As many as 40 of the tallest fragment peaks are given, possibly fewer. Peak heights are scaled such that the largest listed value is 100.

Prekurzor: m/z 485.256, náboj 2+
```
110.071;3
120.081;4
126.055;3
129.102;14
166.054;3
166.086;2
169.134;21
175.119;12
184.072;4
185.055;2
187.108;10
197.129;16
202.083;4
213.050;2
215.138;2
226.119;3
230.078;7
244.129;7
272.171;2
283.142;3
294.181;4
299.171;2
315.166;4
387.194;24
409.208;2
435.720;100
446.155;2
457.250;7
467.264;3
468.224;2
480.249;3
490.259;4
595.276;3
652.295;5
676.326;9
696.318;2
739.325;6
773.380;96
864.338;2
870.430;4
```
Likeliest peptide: VPPGESLDR (confidence 98%)
Formula: C41H68N12O15 | Calculated mass: 968.4927 Da | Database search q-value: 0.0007
Peak labels:
```
110.071;3 <?>
120.081;4 <?>
126.055;3 <?>
129.102;14 <?>
166.054;3 <?>
166.086;2 <?>
169.134;21 <a2>
175.119;12 <y1>
184.072;4 <?>
185.055;2 <?>
187.108;10 <?>
197.129;16 <b2>
202.083;4 <?>
213.050;2 <?>
215.138;2 <?>
226.119;3 <?>
230.078;7 <?>
244.129;7 <?>
272.171;2 <?>
283.142;3 <?>
294.181;4 <b3>
299.171;2 <?>
315.166;4 <?>
387.194;24 <y7^2+>
409.208;2 <?>
435.720;100 <y8^2+>
446.155;2 <?>
457.250;7 <?>
467.264;3 <?>
468.224;2 <?>
480.249;3 <b5>
490.259;4 <y4>
595.276;3 <?>
652.295;5 <?>
676.326;9 <y6>
696.318;2 <?>
739.325;6 <?>
773.380;96 <y7>
864.338;2 <?>
870.430;4 <y8>
```

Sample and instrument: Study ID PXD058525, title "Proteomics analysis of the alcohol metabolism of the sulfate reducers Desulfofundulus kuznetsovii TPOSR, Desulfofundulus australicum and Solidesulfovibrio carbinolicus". The sample: organism: Desulfofundulus kuznetsovii; strain: TPOSR; material: cells; genotype: wild type; treatment: electron donor: butanol; dose: 5 mM; medium: sulfate basal medium with cobalt and vitamin B12; time: mid-exponential phase; setting: 55 °C. The enzyme used for digestion was trypsin. MS/MS on Orbitrap Exploris 480, fragmentation by HCD.